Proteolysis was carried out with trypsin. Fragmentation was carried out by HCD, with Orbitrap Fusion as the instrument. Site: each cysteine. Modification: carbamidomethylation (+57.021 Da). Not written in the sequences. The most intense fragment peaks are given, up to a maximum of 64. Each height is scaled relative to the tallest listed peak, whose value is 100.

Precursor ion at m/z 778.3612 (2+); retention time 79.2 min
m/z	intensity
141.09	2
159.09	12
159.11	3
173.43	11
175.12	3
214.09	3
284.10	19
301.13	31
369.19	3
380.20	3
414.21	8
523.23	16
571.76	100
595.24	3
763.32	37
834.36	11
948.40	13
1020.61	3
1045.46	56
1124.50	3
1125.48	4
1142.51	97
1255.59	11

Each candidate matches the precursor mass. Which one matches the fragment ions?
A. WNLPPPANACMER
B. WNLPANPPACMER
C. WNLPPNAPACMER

C.

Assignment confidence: 99%
Explained peaks:
Imm-W	159.09
y1	175.12
b2-NH3	284.10
b2	301.13
b3	414.21
y9(2+)	523.23
y10(2+)	571.76
y4	595.24
y6	763.32
y7	834.36
y8	948.40
y9	1045.46
y10-H2O	1124.50
y10-NH3	1125.48
y10	1142.51
y11	1255.59